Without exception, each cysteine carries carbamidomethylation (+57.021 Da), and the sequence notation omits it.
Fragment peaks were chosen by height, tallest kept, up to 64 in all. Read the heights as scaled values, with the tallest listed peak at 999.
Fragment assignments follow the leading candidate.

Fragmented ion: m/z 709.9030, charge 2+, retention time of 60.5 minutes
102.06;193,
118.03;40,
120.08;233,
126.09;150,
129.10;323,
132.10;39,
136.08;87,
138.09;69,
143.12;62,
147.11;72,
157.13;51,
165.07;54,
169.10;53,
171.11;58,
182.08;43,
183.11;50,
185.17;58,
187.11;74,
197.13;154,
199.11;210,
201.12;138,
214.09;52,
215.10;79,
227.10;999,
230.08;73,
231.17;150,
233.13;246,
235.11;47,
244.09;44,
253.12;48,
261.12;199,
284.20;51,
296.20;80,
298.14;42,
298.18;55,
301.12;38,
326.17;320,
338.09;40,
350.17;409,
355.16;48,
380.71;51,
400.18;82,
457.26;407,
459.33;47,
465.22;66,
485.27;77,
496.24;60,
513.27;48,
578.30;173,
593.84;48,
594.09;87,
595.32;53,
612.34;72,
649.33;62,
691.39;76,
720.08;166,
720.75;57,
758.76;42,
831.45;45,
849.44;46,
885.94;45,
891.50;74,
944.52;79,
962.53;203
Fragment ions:
132.10	y1
231.17	y2
457.26	y4
465.22	b3
578.30	b4
691.39	b5
891.50	b7
962.53	b8
380.71	b6-H2O++
944.52	b8-H2O
298.14	int APE
326.17	int PEV
102.06	imm E
120.08	imm F
126.09	imm K(ac)-NH3
143.12	imm K(ac)
Candidate: FM[+15.9949]K[+42.0106]IISLAPEVL 0.85; alternatively other 0.15
Elemental formula: C67H111N13O18S | Calculated monoisotopic mass: 1417.7891 Da | Precursor mass error: +1.7 ppm | Explained intensity: 31% | Bond coverage: 7 of 11 | Observed mass: 1417.791 Da

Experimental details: Conditions of this sample: method: data-dependent acquisition. For digestion, trypsin was used. Ion dissociation was performed by HCD.